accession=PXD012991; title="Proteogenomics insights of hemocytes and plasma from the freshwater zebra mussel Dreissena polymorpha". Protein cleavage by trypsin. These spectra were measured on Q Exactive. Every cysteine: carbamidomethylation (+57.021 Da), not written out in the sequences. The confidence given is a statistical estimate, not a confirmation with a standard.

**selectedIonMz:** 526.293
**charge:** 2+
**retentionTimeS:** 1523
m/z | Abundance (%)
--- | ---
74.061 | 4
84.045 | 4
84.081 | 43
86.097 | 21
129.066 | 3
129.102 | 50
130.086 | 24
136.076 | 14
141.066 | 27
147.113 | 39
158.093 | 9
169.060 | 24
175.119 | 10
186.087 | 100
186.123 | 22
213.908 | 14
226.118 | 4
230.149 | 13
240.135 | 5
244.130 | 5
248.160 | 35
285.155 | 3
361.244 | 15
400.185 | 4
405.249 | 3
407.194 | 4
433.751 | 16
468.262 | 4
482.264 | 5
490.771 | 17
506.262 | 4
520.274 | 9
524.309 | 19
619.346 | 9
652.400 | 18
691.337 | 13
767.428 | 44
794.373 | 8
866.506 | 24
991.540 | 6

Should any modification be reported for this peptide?
Modifications to report: none.

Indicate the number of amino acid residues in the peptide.
Number of residues: 9.

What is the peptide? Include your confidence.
{"ANVDKYITK": "firm, 99%"}

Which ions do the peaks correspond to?
mz,ion
147.113,y1
248.160,y2
361.244,y3
524.309,y4
652.400,y5
767.428,y6
866.506,y7
433.751,y7(2+)
490.771,y8(2+)
186.087,b2
285.155,b3
400.185,b4
691.337,b6
129.102,y1-H2O
130.086,y1-NH3
230.149,y2-H2O
482.264,y8-NH3(2+)
169.060,b2-NH3
158.093,a2
244.130,DK internal
405.249,KYI internal
407.194,DKY internal
506.262,VDKY internal
520.274,DKYI internal
74.061,immonium T
84.081,immonium K-NH3
86.097,immonium L/I
136.076,immonium Y